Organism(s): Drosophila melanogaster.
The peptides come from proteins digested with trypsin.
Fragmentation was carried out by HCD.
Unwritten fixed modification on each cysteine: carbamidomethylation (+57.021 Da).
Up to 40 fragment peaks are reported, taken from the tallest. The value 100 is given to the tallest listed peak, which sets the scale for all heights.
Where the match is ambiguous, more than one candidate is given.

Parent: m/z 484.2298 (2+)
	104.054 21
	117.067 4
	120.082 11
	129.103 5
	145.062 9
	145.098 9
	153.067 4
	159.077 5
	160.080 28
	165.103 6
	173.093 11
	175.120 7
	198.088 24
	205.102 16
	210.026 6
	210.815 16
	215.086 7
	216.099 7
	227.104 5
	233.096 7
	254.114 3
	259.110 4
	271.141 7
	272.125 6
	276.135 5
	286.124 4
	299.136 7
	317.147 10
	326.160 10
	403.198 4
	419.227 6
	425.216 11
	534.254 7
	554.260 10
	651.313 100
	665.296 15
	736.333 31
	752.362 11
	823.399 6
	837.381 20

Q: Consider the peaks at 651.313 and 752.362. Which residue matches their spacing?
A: The spacing of 101.049 matches threonine (T), whose residue mass is 101.048.

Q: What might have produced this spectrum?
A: {"GSATPEYSR": "99%"}

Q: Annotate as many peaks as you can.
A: {"y_5": 651.313, "b_3-H2O": 198.088, "int(AT)": 173.093, "y_6": 752.362, "y_3": 425.216, "y_5 2+": 326.160, "y_4": 554.260, "b_4": 317.147, "int(AT-CO)": 145.098, "b_2": 145.062, "b_3": 216.099, "b_4-H2O": 299.136, "y_1": 175.120, "y_7": 823.399, "int(SA)": 159.077, "int(PE)": 227.104, "a_2": 117.067, "y_7-H2O 2+": 403.198}
Likely interfering peptide: MTAMDNASK (2+, m/z 484.71): b_2 233.096, y_4 419.227, y_5 534.254, y_6 665.296, y_7 736.333, y_8 837.381